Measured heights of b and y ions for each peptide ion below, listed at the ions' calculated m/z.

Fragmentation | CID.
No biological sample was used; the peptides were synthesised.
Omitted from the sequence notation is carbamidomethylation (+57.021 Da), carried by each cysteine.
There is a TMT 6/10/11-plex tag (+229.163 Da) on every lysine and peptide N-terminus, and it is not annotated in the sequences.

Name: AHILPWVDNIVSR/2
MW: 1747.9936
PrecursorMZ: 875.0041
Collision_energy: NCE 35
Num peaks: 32
301.2073 13 b1
361.2194 1 y3
438.2662 33 b2
474.3035 3 y4
523.8210 13 b7++
543.2905 3 y9++
551.3503 42 b3
581.3345 3 b8++
588.3464 44 y5
599.8326 1 y10++
638.3560 6 b9++
656.3746 2 y11++
664.4344 54 b4
694.8980 5 b10++
703.3734 5 y6
724.9041 3 y12++
744.4323 5 b11++
761.4871 4 b5
787.9482 2 b12++
802.4418 6 y7
947.5665 4 b6
988.5211 5 y8
1046.6349 4 b7
1085.5739 100 y9
1161.6617 25 b8
1198.6578 46 y10
1275.7047 2 b9
1311.7419 17 y11
1388.7888 2 b10
1448.8009 14 y12
1487.8572 1 b11
1574.8893 2 b12

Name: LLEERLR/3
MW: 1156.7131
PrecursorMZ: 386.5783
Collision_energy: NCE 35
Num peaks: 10
175.1190 4 y1
222.6557 11 y3++
287.1770 100 y4++
343.2543 6 b1
408.2403 2 y6++
435.7660 6 b5++
456.3383 8 b2
492.3080 4 b6++
585.3809 40 b3
714.4235 2 b4

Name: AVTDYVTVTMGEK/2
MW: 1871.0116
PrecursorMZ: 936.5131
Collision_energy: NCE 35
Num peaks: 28
301.2073 13 b1
376.2757 29 y1
400.2757 18 b2
501.3234 9 b3
505.3183 8 y2
547.3099 2 y8++
562.3398 31 y3
616.3503 100 b4
628.8416 8 y9++
693.3802 22 y4
736.8788 3 y11++
779.4137 31 b5
786.4130 3 y12++
794.4280 73 y5
878.4821 51 b6
893.4964 26 y6
979.5298 19 b7
994.5441 48 y7
1078.5981 20 b8
1093.6124 27 y8
1179.6459 12 b9
1256.6758 88 y9
1310.6864 5 b10
1367.7078 5 b11
1371.7028 15 y10
1472.7504 33 y11
1496.7504 20 b12
1571.8188 12 y12

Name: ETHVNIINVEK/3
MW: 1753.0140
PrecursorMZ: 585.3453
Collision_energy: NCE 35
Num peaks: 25
299.1633 6 b3++
348.6975 6 b4++
359.2128 2 b1
376.2757 18 y1
405.7190 93 b5++
416.2605 2 y5++
460.2605 1 b2
462.2610 100 b6++
505.3183 97 y2
518.8030 47 b7++
529.8240 1 y7++
575.8245 24 b8++
597.3194 10 b3
604.3867 27 y3
625.3588 53 b9++
689.8801 21 b10++
696.3878 10 b4
698.4115 3 y10++
718.4297 81 y4
810.4307 3 b5
831.5137 28 y5
923.5148 4 b6
944.5978 4 y6
1036.5989 3 b7
1058.6407 2 y7

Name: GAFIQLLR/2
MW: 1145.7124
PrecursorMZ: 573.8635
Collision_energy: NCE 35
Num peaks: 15
175.1190 22 y1
287.1917 9 b1
288.2030 6 y2
358.2288 15 b2
401.2871 7 y3
430.7713 22 y7++
505.2972 52 b3
529.3456 10 y4
618.3813 35 b4
642.4297 11 y5
746.4398 100 b5
789.4981 20 y6
859.5239 86 b6
860.5353 51 y7
972.6080 76 b7

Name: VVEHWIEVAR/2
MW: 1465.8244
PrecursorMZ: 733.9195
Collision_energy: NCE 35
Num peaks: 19
329.2386 50 b1
345.2245 33 y3
428.3070 17 b2
440.7476 33 b5++
497.2896 17 b6++
557.3496 67 b3
561.8109 83 b7++
587.3511 100 y5
611.3451 33 b8++
646.8636 50 b9++
694.4086 50 b4
773.4304 33 y6
880.4879 17 b5
910.4894 83 y7
993.5719 17 b6
1039.5320 33 y8
1122.6145 33 b7
1138.6003 67 y9
1292.7201 50 b9

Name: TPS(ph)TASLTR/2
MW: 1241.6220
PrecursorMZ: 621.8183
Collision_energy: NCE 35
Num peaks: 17
175.1190 3 y1
276.1666 7 y2
331.2179 95 b1
389.2507 13 y3
428.2707 4 b2
456.7130 2 y8++
476.2827 43 y4
547.3198 25 y5
595.2690 16 b3
648.3675 100 y6
696.3167 3 b4
767.3538 15 b5
815.3658 52 y7
854.3858 4 b6
912.4186 50 y8
967.4699 17 b7
1068.5176 4 b8

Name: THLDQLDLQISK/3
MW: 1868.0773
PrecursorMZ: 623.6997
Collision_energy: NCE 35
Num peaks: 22
352.7289 2 y4++
376.2757 15 y1
409.2709 2 y5++
412.7268 6 b5++
463.3078 66 y2
468.2768 1 b2
469.2689 8 b6++
526.7823 37 b7++
576.3918 33 y3
581.3608 1 b3
583.3243 33 b8++
587.3557 1 y8++
647.3536 99 b9++
696.3878 2 b4
704.4504 100 y4
747.4117 21 b11++
817.5345 4 y5
824.4464 1 b5
932.5614 3 y6
937.5305 2 b6
1052.5574 2 b7
1165.6415 3 b8